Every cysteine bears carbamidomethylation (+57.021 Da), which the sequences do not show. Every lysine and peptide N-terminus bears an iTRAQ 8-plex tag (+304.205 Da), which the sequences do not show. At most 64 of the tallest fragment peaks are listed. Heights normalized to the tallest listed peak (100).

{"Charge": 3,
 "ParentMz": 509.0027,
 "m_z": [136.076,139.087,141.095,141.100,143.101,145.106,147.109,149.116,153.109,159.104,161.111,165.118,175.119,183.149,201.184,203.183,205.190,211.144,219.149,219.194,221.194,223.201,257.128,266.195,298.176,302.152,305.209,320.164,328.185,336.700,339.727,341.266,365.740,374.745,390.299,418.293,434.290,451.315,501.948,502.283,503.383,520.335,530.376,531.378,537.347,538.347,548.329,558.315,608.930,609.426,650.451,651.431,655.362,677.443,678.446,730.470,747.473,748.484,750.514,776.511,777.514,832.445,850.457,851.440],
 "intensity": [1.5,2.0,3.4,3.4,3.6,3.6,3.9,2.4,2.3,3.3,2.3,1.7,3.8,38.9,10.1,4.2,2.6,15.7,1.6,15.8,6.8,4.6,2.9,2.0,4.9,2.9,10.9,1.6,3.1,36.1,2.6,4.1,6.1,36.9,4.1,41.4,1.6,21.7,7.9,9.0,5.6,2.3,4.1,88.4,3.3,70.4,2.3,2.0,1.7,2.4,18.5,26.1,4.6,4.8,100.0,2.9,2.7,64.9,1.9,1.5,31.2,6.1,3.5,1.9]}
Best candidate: LLFVPLSK, near certain
PTMs: only the fixed ones
Formula: C60[13C]14H125N15[15N]2O16
Monoisotopic mass: 1523.9901 Da
Matched intensity: 75%
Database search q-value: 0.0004
Protein: Uncharacterized protein (PTTT1_LOCUS44807, A0A8J9TC06)
Location: 1-8
Protein's organism: Phaeodactylum tricornutum
Observed mass: 1523.986 Da
Order taken from the database: none
Peak assignments:
451.315 → y_1+
538.347 → y_2+
651.431 → y_3+
748.484 → y_4+
374.745 → y_4++
418.293 → b_1+
531.378 → b_2+
678.446 → b_3+
777.514 → b_4+
434.290 → y_1-NH3+
520.335 → y_2-H2O+
730.470 → y_4-H2O+
365.740 → y_4-H2O++
390.299 → a_1+
503.383 → a_2+
650.451 → a_3+
183.149 → internal PL-CO
211.144 → internal PL
298.176 → internal PLS
305.209 → cleaved tag

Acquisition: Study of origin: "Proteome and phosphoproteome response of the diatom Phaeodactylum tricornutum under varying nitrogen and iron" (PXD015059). The sample derives from Phaeodactylum tricornutum. Recorded for this sample: material: cells. For digestion, trypsin was used. The experiment used LTQ Orbitrap Velos as its mass spectrometer.